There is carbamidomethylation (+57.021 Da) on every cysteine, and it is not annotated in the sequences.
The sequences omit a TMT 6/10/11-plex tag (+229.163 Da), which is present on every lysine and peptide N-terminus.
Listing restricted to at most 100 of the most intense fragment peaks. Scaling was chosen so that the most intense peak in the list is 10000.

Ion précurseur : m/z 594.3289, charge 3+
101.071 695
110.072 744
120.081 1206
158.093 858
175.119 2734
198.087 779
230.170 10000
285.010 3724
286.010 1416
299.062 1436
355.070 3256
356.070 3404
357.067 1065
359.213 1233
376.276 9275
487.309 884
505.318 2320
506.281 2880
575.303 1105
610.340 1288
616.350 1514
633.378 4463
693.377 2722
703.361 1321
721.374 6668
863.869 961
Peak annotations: 101.071 [immonium Q] | 120.081 [immonium F] | 230.170 [cleaved tag] | 359.213 [b(1)] | 376.276 [y(1)] | 487.309 [y(2)-H2O] | 505.318 [y(2)] | 506.281 [b(2)] | 575.303 [b(3)-H2O] | 616.350 [y(3)-NH3] | 633.378 [y(3)] | 693.377 [a(4)] | 703.361 [b(4)-H2O] | 721.374 [b(4)]
Match: EFSQLNTVQEK [99%]
Mods: only the fixed ones
Calculated mass: 1779.9773 Da
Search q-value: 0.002
From protein: Uncharacterized protein col6a3 isoform X1 (col6a3, A0AC58GGD6)
Location: 801-811
Organism: Danio rerio
Neutral mass: 1779.965 Da
Order not shown by the fragments: S3-Q4, L5-V8

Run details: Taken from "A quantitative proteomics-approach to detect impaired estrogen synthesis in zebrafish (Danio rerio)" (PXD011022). Sample: Danio rerio. Sample conditions: material: testis; time: 21 days exposure. The protein sample was treated with trypsin for digestion. The measurements were made on Q Exactive.